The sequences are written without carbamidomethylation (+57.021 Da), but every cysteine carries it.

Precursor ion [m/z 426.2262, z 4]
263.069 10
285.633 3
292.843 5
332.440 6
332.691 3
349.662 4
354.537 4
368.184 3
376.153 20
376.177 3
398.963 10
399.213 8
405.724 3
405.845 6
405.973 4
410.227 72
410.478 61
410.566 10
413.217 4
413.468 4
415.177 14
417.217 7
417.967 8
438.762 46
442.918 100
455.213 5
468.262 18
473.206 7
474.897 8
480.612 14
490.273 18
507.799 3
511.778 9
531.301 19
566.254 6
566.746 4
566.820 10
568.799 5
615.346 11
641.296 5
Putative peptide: M[Oxidation]DLPPAGQPLRHPTR [0.90]
Modified residues: oxidation on M1; Chemical formula: C73H120N24O21S; Error: -1.4 ppm; Matched intensity: 72%; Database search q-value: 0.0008; Order not shown by the fragments: M1-D2, G7-Q8, P9-R15
Peak assignments: 263.069 b2, 292.843 y7³⁺, 332.440 y12⁴⁺, 332.691 y12⁴⁺ iso1, 354.537 y9³⁺, 376.153 b3, 410.227 parent-CH4SO⁴⁺, 410.478 parent-CH4SO⁴⁺ iso1, 410.566 y11³⁺, 438.762 y7²⁺, 442.918 y12³⁺, 473.206 b4, 480.612 y13³⁺, 531.301 y9²⁺, 566.820 y10²⁺, 615.346 y11²⁺, 641.296 b6

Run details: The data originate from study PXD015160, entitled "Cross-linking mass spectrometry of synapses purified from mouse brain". Origin (species): Mus musculus. Recorded for this sample: material: hippocampal synaptosomes; treatment: DSSO cross-linking. Protein cleavage by trypsin. Fragment spectra were generated by CID and measured on LTQ Orbitrap.